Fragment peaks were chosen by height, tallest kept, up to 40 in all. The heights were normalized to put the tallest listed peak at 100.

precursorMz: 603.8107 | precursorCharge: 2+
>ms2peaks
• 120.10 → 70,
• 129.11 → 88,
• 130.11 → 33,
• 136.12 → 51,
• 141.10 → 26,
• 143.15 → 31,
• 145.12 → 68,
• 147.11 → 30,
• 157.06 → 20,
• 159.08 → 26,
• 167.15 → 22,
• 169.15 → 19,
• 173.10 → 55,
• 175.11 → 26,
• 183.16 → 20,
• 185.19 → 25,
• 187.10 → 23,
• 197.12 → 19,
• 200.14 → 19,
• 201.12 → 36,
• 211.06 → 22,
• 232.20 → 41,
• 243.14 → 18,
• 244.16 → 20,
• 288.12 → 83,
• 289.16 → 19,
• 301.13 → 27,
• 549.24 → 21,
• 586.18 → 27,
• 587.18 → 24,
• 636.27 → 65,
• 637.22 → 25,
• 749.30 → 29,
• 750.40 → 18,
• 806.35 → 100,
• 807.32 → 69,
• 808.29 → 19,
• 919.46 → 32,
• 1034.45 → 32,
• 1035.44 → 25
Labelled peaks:
* 175.11 = y1
* 549.24 = y4
* 636.27 = y5
* 749.30 = y6
* 806.35 = y7
* 919.46 = y8
* 1034.45 = y9
* 173.10 = b2
* 288.12 = b3
* 157.06 = y1-H2O
* 145.12 = a2
* 637.22 = y5 13C
* 1035.44 = y9 13C
Best candidate: TADLGLSLC[Carbamidomethyl]TR
How sure: very high
Lower-ranked matches: -
Mods: carbamidomethylation on C9; Share of listed intensity explained: 41%; Backbone bonds with an ion: 7 of 10; Stretches of unproven order: T1-A2, L8-T10

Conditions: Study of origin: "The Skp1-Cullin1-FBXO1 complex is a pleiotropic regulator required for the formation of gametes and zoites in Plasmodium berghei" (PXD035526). The biological source of the sample is Plasmodium berghei anka. Experimental condition: strain: ANKA; extract: anti-HA co-immunoprecipitation. The fragment scans are low resolution (about ±0.5 m/z).